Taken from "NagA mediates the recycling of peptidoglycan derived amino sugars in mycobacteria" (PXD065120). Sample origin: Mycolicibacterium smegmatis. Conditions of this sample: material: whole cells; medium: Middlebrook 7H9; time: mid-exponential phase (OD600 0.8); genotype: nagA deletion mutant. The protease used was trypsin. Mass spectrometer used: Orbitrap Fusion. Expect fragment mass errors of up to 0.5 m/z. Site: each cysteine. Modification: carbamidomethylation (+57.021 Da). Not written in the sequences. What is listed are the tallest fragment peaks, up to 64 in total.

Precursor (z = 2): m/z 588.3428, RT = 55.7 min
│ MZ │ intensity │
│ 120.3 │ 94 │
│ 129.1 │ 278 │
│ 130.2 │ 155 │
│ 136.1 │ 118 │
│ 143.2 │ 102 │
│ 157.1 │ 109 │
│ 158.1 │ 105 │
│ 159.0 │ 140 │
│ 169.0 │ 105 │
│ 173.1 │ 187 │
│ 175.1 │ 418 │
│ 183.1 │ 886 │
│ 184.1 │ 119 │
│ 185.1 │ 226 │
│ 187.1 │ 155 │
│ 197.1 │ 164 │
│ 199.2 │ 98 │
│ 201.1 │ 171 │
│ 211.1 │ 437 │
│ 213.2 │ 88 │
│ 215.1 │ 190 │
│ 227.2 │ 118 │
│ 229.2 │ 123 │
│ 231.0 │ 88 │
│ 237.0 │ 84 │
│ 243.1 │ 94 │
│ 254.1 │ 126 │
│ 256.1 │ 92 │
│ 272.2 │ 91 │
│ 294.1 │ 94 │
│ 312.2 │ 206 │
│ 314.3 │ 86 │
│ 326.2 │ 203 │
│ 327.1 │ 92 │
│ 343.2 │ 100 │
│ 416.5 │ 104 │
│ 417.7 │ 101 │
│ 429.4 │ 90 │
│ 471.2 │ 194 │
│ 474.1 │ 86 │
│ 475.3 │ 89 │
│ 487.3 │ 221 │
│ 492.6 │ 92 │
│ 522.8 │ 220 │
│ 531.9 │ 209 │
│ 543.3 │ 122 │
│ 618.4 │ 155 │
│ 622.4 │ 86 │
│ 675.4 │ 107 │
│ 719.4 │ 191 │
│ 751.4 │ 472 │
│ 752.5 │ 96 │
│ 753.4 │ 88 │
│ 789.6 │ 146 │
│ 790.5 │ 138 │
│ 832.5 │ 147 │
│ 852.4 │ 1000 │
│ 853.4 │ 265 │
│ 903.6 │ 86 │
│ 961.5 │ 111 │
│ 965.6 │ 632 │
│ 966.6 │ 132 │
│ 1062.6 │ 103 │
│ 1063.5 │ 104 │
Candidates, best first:
#1 LPLTYTIQAR - high
Calculated monoisotopic mass: 1174.6710 Da
Mass error: +0.0 ppm
Peak labels:
  175.1 y1
  487.3 y4
  751.4 y6
  852.4 y7
  965.6 y8
  1062.6 y9
  531.9 y9++
  211.1 b2
  157.1 y1-H2O
  229.2 y2-NH3
  183.1 a2
  136.1 immonium Y
  752.5 y6 isotope
  853.4 y7 isotope
  966.6 y8 isotope